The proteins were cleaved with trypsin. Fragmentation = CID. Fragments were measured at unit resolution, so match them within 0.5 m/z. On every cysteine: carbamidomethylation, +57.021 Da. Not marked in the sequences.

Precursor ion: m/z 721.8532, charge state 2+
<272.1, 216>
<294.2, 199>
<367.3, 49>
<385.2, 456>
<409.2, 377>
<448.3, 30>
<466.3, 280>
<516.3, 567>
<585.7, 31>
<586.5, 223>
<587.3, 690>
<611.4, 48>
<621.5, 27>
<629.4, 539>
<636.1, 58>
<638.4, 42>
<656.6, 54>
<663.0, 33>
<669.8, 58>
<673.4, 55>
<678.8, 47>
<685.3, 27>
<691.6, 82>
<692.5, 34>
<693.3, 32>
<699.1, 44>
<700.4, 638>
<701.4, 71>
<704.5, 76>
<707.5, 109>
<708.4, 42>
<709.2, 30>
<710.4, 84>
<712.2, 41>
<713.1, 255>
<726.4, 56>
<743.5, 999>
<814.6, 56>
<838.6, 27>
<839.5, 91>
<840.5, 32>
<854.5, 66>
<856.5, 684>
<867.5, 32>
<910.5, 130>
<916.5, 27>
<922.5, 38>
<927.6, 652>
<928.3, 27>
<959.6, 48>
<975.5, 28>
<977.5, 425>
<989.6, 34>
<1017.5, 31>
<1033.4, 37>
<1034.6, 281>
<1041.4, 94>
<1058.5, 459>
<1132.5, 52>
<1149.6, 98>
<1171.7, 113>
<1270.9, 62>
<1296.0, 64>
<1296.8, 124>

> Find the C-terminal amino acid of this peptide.
The residue is lysine (K).

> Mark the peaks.
y2 294.2
y3 409.2
y4 466.3
y5 629.4
y6 743.5
y7 856.5
y8 927.6
y9 1058.5
y10 1171.7
y10^2 586.5
y11^2 636.1
b2 272.1
b3 385.2
b4 516.3
b5 587.3
b6 700.4
b7 814.6
b8 977.5
b9 1034.6
b10 1149.6
b11 1296.8
y4-H2O 448.3
y5-H2O 611.4
y6-NH3 726.4
y7-NH3 839.5
y8-NH3 910.5
b3-H2O 367.3
b8-H2O 959.6
b9-NH3 1017.5
b10-NH3 1132.5
precursor-H2O^2 713.1
b6+i 701.4
y7-NH3+i 840.5

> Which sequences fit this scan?
(carb)-EVLMALNYGDFK, high, 90%